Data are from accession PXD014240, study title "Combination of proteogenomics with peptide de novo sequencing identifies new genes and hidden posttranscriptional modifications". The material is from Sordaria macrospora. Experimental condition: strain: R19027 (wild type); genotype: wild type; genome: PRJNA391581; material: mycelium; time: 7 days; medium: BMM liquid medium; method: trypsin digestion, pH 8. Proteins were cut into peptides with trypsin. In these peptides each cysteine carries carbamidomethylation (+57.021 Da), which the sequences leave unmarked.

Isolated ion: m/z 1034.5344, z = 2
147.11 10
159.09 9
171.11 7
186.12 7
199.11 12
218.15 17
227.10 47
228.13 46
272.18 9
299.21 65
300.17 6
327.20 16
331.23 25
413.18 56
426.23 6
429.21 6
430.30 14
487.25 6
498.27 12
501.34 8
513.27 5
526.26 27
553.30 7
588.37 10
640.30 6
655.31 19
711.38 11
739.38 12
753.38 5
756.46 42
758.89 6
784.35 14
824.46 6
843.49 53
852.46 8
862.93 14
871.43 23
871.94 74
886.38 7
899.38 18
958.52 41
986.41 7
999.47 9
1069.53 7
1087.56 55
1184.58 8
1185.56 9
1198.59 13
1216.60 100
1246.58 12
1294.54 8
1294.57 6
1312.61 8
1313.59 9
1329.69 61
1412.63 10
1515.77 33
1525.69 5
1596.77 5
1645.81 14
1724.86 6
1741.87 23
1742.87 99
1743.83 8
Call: LGGVPEWLEEDSPASAVLAK
Confidence in the match: very strong
Other candidates: none
Mods: none
Theoretical neutral mass: 2067.0524 Da
Precursor error: +0.9 ppm
Intensity explained: 71%
Cleavages seen: 16 of 19
Protein: Programmed cell death protein 2 C-terminal domain-containing protein (SMACR_06052, A0A8S8ZML0)
Location: 38-57
Taxon: Sordaria macrospora
Order not fixed by the main ion series: L1-G2, P5-E6, P13-A14
Marked peaks: 147.11: y1+; 159.09: immonium W; 171.11: b2+; 199.11: int. PE-CO; 218.15: y2+; 227.10: int. PE; 228.13: b3+; 272.18: int. WL-CO; 299.21: a4+; 300.17: int. WL; 327.20: b4+; 331.23: y3+; 413.18: int. PEW; 426.23: int. PASAV; 429.21: int. EWL; 430.30: y4+; 501.34: y5+; 526.26: int. PEWL; 553.30: b6+; 588.37: y6+; 655.31: int. PEWLE; 711.38: a7+; 739.38: b7+; 756.46: y8+; 784.35: int. PEWLEE; 843.49: y9+; 852.46: b8+; 862.93: y16-NH3++; 871.43: y16++; 958.52: y10+; 1087.56: y11+; 1198.59: y12-H2O+; 1216.60: y12+; 1312.61: b12+; 1329.69: y13+; 1515.77: y14+; 1741.87: y16+